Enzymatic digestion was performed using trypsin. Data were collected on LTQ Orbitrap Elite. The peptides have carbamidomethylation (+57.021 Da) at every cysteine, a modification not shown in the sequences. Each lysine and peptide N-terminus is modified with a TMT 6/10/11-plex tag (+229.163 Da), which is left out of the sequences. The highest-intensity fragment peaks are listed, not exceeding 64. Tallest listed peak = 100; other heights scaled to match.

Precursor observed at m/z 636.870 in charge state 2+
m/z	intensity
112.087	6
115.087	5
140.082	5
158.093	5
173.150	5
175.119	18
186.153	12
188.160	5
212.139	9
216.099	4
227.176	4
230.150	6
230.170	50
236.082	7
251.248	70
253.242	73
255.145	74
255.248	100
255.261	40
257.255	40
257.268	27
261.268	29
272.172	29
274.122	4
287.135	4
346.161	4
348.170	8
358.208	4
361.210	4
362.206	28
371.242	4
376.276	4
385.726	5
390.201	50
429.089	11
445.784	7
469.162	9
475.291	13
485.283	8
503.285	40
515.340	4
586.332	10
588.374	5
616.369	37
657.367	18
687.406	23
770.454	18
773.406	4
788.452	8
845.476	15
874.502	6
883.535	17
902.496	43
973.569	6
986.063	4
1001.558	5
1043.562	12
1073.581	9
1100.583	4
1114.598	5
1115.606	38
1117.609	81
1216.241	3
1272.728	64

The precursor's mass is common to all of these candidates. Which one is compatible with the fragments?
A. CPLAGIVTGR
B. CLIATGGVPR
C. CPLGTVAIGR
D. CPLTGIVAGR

CLIATGGVPR, listed as B. b and y ions that find a matching peak: 3 for A, 17 for B, 6 for C and 4 for D.

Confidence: firm, 99%
Marked peaks: 175.119 -> y_1; 272.172 -> y_2; 371.242 -> y_3; 485.283 -> y_5; 586.332 -> y_6; 657.367 -> y_7; 770.454 -> y_8; 385.726 -> y_8++; 883.535 -> y_9; 390.201 -> b_1; 503.285 -> b_2; 616.369 -> b_3; 687.406 -> b_4; 788.452 -> b_5; 845.476 -> b_6; 902.496 -> b_7; 1001.558 -> b_8; 158.093 -> y_1-NH3; 255.145 -> y_2-NH3; 362.206 -> a_1; 475.291 -> a_2; 588.374 -> a_3; 874.502 -> a_7; 973.569 -> a_8; 1272.728 -> p; 216.099 -> int(TGG); 287.135 -> int(ATGG); 112.087 -> imm(R-NH3); 230.170 -> cleaved tag